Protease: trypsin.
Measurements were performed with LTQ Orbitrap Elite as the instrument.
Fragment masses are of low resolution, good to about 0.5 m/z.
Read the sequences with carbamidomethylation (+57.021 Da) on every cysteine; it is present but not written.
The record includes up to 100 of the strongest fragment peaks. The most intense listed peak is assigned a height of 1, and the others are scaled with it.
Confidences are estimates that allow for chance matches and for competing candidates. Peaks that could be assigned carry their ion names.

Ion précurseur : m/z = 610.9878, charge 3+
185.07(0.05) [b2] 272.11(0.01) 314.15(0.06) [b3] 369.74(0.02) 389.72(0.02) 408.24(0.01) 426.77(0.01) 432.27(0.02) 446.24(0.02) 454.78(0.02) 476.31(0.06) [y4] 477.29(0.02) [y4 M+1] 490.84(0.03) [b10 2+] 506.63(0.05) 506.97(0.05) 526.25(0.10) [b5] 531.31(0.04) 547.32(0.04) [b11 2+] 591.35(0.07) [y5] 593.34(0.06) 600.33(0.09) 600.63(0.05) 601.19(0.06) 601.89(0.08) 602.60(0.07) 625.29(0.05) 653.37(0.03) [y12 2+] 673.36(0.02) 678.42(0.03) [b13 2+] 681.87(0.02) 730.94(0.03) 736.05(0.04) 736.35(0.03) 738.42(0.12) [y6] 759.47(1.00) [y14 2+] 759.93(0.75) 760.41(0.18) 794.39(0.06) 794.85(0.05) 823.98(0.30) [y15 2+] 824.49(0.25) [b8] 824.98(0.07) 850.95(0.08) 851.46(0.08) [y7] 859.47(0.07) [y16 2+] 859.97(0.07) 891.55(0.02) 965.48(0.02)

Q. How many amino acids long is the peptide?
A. A total of 17 residues.

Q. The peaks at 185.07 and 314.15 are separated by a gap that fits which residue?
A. A gap of 129.08 fits glutamate (E), residue mass 129.04.

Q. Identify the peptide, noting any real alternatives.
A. LAEPDAARGVLFDGFPR
Chance of being right: 0.99

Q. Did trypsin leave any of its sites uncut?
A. 1: after R8.

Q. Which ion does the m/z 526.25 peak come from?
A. The signal at m/z 526.25 is annotated b5: the first 5 residues (LAEPD), charge 1+.

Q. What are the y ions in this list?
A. y4, y5, y6, y7, y12, y14, y15 and y16.